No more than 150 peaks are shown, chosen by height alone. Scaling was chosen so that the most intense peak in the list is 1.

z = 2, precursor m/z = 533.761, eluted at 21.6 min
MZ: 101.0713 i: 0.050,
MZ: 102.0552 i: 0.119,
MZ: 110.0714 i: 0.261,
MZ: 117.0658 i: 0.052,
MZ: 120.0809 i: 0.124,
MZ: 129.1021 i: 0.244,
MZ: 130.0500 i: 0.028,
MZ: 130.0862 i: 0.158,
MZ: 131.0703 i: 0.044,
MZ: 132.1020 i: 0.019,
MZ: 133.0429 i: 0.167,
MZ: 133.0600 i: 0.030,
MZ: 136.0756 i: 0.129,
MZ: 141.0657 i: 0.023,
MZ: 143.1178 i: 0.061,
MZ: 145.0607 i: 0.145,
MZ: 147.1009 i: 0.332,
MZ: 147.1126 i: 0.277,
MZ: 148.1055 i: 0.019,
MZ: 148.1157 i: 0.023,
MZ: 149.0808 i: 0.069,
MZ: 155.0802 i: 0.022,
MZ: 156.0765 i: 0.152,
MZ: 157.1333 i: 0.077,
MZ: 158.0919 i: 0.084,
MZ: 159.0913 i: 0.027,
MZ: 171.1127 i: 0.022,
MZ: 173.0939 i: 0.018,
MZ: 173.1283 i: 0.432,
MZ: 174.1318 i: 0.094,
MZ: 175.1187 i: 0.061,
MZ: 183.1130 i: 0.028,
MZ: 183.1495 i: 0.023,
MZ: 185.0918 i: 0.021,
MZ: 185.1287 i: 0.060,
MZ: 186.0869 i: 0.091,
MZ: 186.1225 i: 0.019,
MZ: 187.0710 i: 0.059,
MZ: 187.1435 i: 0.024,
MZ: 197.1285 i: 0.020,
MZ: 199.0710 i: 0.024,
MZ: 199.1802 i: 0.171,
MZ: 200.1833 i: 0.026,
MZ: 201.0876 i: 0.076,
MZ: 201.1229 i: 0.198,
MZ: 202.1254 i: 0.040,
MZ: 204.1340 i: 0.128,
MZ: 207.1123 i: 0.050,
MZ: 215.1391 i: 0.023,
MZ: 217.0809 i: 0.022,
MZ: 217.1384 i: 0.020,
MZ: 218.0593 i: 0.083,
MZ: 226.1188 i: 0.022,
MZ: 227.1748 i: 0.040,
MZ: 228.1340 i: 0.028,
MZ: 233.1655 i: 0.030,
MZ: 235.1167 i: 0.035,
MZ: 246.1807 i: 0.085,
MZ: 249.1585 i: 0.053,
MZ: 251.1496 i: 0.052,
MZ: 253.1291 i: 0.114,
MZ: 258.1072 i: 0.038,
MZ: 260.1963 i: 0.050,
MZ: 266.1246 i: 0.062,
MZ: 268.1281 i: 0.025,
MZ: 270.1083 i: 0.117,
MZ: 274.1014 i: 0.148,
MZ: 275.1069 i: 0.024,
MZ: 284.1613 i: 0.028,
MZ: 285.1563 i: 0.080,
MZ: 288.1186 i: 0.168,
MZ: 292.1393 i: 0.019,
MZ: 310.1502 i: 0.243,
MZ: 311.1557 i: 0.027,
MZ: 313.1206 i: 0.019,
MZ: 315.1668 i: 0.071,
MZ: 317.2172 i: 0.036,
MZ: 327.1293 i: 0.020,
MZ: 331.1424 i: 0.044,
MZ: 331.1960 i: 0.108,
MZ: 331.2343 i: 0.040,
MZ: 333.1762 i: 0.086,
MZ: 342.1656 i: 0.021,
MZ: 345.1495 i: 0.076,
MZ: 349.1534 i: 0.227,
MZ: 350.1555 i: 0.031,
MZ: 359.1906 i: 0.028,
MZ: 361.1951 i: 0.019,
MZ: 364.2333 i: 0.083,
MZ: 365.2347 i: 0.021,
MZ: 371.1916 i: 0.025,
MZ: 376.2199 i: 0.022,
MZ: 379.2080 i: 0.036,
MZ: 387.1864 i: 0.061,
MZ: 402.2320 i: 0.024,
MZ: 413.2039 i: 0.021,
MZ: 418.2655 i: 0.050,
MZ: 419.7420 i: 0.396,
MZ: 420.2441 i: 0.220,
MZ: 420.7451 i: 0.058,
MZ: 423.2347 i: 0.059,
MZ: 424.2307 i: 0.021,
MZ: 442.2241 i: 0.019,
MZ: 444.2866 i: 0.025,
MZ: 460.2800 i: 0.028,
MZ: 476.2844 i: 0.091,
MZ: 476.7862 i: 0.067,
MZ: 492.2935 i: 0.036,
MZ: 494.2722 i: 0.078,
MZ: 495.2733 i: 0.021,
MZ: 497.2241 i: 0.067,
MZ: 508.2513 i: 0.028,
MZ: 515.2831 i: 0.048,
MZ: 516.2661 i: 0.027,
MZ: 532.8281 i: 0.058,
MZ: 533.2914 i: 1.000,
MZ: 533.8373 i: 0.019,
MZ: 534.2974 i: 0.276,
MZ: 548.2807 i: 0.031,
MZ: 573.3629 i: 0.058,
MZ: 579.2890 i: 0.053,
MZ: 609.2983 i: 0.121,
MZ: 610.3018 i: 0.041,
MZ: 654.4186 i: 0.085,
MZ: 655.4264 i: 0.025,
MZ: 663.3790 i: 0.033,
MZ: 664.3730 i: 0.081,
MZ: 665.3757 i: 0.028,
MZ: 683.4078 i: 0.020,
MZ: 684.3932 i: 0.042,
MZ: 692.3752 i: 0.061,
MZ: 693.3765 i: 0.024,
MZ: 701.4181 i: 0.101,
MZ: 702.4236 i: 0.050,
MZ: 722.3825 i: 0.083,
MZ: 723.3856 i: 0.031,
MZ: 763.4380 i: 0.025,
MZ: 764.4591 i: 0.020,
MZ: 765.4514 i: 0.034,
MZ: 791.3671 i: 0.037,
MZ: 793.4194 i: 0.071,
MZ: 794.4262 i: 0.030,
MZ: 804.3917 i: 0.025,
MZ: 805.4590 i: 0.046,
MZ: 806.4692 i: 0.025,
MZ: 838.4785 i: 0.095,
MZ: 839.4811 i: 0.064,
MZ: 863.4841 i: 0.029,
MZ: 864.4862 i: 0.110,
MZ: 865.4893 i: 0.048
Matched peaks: [(156.0765, "y1"), (253.1291, "y2"), (310.1502, "y3"), (423.2347, "y4"), (494.2722, "y5"), (609.2983, "y6"), (722.3825, "y7"), (793.4194, "y8"), (145.0607, "b2"), (274.1014, "b3"), (235.1167, "y2-H2O"), (292.1393, "y3-H2O"), (327.1293, "b4-H2O"), (117.0658, "a2"), (102.0552, "imm E"), (110.0714, "imm H"), (275.1069, "b3 M+1"), (311.1557, "y3 M+1"), (495.2733, "y5 M+1"), (610.3018, "y6 M+1"), (723.3856, "y7 M+1"), (794.4262, "y8 M+1")]
Likeliest peptide: SGEALDAIGPH
Confidence: high
Share of listed intensity explained: 16%
Bond coverage: 9 of 10
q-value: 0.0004
Precursor neutral mass: 1065.507 Da
Cleavage: one end was not made by the enzyme

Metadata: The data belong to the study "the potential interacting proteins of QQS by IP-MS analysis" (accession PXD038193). Taxon: Arabidopsis thaliana. Digestion protease: trypsin. The mass spectrometer used was LTQ, with HCD as the fragmentation method.